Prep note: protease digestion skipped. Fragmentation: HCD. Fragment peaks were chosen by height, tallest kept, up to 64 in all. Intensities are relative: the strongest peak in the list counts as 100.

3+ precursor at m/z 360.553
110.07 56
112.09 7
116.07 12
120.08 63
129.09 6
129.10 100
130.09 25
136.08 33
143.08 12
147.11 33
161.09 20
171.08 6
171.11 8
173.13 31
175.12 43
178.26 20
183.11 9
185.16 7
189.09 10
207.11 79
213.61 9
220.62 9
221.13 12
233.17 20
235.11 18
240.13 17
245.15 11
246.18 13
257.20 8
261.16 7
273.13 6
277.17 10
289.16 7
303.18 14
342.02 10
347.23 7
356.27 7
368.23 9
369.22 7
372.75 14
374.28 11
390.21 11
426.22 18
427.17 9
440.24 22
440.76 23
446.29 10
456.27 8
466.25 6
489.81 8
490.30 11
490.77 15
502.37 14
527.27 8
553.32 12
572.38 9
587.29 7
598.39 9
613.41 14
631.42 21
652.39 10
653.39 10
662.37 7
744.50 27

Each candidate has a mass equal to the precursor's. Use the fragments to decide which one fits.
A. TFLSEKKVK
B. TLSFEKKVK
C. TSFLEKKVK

The answer is C. Number of matched b and y ions: 6 for A, 6 for B and 10 for C.

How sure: 99%
Ion assignments: y1-H2O 129.10, Imm-F 120.08, y1 147.11, y6 744.50, y1-NH3 130.09, y5 631.42, a2 161.09, y5-H2O 613.41, y4 502.37, y6++ 372.75, y2 246.18, y3 374.28, b2 189.09, y7++ 446.29, y8++ 489.81, y3-H2O 356.27, b2-H2O 171.08